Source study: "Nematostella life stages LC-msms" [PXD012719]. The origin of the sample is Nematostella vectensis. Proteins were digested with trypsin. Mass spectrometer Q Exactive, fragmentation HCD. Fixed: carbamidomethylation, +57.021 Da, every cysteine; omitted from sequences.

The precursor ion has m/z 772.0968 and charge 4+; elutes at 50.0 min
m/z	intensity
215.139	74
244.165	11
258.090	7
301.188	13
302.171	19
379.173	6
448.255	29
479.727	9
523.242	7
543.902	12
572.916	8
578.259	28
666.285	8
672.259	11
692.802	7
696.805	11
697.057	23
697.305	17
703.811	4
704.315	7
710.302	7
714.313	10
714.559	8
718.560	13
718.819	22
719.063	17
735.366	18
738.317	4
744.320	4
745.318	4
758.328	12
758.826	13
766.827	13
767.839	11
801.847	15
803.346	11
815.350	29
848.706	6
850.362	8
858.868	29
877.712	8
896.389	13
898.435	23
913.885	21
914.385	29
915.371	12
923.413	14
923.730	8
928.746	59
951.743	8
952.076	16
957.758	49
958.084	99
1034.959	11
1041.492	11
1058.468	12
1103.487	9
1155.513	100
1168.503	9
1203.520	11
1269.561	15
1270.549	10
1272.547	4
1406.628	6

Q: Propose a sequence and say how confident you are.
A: TLSPGSHAEHGGKPYCHNPCYSAEFGPK
Match probability: 99%
Runners-up: none close

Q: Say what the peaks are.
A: 1155.513 [y10]; 958.084 [y26 3+ isotope]; 215.139 [b2]; 928.746 [y25 3+]; 957.758 [y26 3+]; 914.385 [y15 2+ isotope]; 448.255 [y4]; 578.259 [y10 2+]; 697.057 [y25 4+ isotope]; 898.435 [y8]; 913.885 [y15 2+]; 302.171 [b3]; 735.366 [y7]; 697.305 [y25 4+ 2nd isotope]; 1269.561 [y11]; 718.560 [y26 4+]; 301.188 [y3]; 896.389 [y24 3+]; 1058.468 [y9]; 1034.959 [y18 2+]; 767.839 [prec-NH3 4+]; 244.165 [y2]; 696.805 [y25 4+]; 1203.520 [y21 2+]; 672.259 [int(PYCHN)]; 1103.487 [y19 2+]; 258.090 [int(PC)]; 379.173 [int(PGSH)]; 1406.628 [y12]; 703.811 [y12 2+]